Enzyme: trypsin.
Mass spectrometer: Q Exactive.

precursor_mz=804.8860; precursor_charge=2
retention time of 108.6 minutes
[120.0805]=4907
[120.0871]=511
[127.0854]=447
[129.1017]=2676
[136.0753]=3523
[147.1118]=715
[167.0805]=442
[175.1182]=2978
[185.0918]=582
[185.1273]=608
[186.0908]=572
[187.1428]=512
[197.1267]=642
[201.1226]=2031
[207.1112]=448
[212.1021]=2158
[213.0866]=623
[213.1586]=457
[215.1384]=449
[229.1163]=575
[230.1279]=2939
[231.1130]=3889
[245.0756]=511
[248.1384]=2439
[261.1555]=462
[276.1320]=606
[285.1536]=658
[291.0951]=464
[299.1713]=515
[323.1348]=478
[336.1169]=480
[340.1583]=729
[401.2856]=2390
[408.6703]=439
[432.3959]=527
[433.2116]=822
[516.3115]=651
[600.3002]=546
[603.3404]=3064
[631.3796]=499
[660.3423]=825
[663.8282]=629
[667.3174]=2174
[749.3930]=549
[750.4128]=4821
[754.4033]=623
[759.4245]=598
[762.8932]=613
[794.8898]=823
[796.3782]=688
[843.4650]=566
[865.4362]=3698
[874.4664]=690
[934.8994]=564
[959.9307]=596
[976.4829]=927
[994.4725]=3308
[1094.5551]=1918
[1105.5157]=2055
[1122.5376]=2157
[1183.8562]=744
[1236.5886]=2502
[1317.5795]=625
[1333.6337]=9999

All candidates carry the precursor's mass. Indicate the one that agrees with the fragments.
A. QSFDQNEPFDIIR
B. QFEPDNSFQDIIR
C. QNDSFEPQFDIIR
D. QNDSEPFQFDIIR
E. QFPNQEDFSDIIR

QFPNQEDFSDIIR, listed as E.

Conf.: 99%
Ions assigned: 1333.6337 (y11); 120.0805 (F immonium); 750.4128 (y6); 865.4362 (y7); 994.4725 (y8); 603.3404 (y5); 175.1182 (y1); 1236.5886 (y10); 248.1384 (a2); 401.2856 (y3); 667.3174 (y11²⁺); 212.1021 (internal PN); 1122.5376 (y9); 1105.5157 (y9-NH3); 201.1226 (internal DI-CO); 340.1583 (internal PNQ); 796.3782 (precursor-NH3²⁺); 516.3115 (y4); 276.1320 (b2); 229.1163 (internal DI); 245.0756 (internal ED)